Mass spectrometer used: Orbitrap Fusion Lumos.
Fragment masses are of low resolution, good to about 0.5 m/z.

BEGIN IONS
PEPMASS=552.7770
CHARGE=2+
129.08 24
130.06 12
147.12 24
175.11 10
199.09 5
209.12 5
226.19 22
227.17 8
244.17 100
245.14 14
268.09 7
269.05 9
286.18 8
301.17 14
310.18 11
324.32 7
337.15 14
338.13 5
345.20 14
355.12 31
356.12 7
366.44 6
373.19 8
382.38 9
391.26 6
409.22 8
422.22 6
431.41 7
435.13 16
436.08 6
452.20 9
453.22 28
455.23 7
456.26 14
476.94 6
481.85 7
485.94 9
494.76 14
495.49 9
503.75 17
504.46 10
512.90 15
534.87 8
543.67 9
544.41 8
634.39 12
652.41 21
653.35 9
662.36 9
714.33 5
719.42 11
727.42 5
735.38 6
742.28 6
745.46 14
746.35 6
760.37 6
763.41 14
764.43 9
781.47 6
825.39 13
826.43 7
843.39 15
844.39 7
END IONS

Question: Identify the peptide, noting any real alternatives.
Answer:
1) ERS[+79.9663]PPLTPK: 95%

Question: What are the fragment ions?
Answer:
ion	m/z
y2+	244.17
b3-H3PO4+	355.12
b3+	453.22
y1-H2O+	129.08
y1+	147.12
y2-H2O+	226.19
y6+	652.41
precursor-H3PO4++	503.75
b3-H2O+	435.13
b7-H2O+	843.39
b7-H3PO4+	763.41
y3+	345.20
y6-H2O+	634.39
b4-H3PO4+	452.20
precursor-H2O++	543.67
b7-H3PO4++	382.38
b2-NH3+	269.05
y6+ isotope	653.35
b6-H3PO4+	662.36
b2+	286.18
b3-H3PO4+ isotope	356.12
b2-H2O+	268.09
b6-H2O+	742.28
b6+	760.37

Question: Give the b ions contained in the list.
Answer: b2, b3 and b6.

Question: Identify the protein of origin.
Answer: Jouberin (Ahi1, Q8K3E5), residues 972 to 980.

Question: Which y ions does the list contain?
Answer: y1, y2, y3 and y6.

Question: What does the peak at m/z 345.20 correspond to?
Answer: m/z 345.20: y3+, the last 3 residues (TPK), charge 1+.